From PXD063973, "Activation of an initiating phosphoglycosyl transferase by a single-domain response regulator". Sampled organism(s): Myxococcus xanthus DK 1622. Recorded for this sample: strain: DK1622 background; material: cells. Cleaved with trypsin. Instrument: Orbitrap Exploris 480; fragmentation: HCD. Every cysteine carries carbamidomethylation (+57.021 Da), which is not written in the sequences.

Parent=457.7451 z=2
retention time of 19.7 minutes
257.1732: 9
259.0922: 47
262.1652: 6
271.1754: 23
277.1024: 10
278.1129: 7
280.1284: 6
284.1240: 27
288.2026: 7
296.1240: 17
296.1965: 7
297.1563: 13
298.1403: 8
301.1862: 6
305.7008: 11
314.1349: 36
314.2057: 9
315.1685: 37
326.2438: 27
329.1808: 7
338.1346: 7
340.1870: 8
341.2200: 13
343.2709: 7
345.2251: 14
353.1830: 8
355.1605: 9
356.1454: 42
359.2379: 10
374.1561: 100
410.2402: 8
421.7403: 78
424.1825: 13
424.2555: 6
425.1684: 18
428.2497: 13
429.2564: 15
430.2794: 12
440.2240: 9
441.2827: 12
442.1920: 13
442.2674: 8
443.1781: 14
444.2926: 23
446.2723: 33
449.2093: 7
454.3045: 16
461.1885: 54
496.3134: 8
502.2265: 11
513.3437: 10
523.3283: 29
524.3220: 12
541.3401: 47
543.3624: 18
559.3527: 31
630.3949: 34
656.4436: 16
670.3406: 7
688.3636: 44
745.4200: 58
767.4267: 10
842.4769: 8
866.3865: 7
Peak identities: y2 = 277.1024, y3 = 374.1561, y4 = 461.1885, b3 = 326.2438, b4 = 454.3045, b5 = 541.3401, b7 = 767.4267, y2-H2O = 259.0922, y3-H2O = 356.1454, y4-H2O = 443.1781, b5-H2O = 523.3283, a5 = 513.3437, internal SPE-H2O = 296.1240, internal VQS-H2O = 297.1563, internal SPE = 314.1349, internal VQS = 315.1685, internal IVQ = 341.2200, internal IVQS = 428.2497, internal QSPE = 442.1920
Proposed sequence: LIVQSPEE 99%
Formula: C40H67N9O15
Species: Myxococcus xanthus
Observed mass: 913.476 Da
Order taken from the database: L1-V3